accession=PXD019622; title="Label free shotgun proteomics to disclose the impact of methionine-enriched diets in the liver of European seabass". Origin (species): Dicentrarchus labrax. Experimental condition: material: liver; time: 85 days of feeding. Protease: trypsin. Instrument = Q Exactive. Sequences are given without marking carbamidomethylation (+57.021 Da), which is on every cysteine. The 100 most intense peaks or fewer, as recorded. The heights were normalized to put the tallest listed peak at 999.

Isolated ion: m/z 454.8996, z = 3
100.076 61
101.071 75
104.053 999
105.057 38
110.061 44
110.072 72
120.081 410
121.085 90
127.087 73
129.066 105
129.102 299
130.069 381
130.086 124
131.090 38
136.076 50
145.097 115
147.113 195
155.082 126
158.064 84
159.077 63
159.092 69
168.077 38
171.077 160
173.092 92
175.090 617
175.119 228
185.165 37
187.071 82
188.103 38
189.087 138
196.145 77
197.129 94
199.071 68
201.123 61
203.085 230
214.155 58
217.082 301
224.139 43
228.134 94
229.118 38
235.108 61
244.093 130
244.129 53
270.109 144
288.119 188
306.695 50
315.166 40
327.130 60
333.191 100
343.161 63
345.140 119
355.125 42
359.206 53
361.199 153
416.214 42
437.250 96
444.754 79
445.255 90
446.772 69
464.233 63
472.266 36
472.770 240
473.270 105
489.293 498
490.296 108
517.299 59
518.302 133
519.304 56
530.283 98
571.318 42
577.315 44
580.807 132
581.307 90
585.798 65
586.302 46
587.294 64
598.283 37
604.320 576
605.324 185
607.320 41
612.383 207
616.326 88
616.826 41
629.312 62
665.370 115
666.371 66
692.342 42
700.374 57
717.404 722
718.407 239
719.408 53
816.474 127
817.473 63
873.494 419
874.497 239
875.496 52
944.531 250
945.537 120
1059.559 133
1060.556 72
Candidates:
  MATDAGVIDKWR [firm]
Modifications: none; Bonds covered: 11 of 11; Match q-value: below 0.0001; Protein: Low molecular weight phosphotyrosine protein phosphatase (acp1, A0A8C4GS13)
Annotation: y1 (175.119) | y2 (361.199) | y3 (489.293) | y4 (604.320) | y5 (717.404) | y5(2+) (359.206) | y6 (816.474) | y7 (873.494) | y7(2+) (437.250) | y8 (944.531) | y8(2+) (472.770) | y9 (1059.559) | y9(2+) (530.283) | y10(2+) (580.807) | y11(2+) (616.326) | b2 (203.085) | y3-NH3 (472.266) | y4-NH3 (587.294) | y5-NH3 (700.374) | y11-H2O(2+) (607.320) | a2 (175.090) | internal AG-CO (101.071) | internal AG (129.066) | internal AT-CO (145.097) | internal AT-H2O (155.082) | internal DA-CO (159.077) | internal AT (173.092) | internal DA (187.071) | internal TD-CO (189.087) | internal TD-H2O (199.071) | internal ID-CO (201.123) | internal TD (217.082) | internal AGV (228.134) | internal ID (229.118) | internal DAG (244.093) | internal DK (244.129) | internal ATD-H2O (270.109) | internal ATD (288.119) | internal DAGV (343.161) | internal TDAG (345.140) | imm(M) (104.053) | imm(W) (159.092) | imm(M) iso1 (105.057) | y8(2+) iso1 (473.270) | y3 iso1 (490.296) | y10(2+) iso1 (581.307) | y4 iso1 (605.324) | y11(2+) iso1 (616.826) | y5 iso1 (718.407) | y5 iso2 (719.408) | y6 iso1 (817.473) | y7 iso1 (874.497) | y7 iso2 (875.496) | y8 iso1 (945.537) | y9 iso1 (1060.556)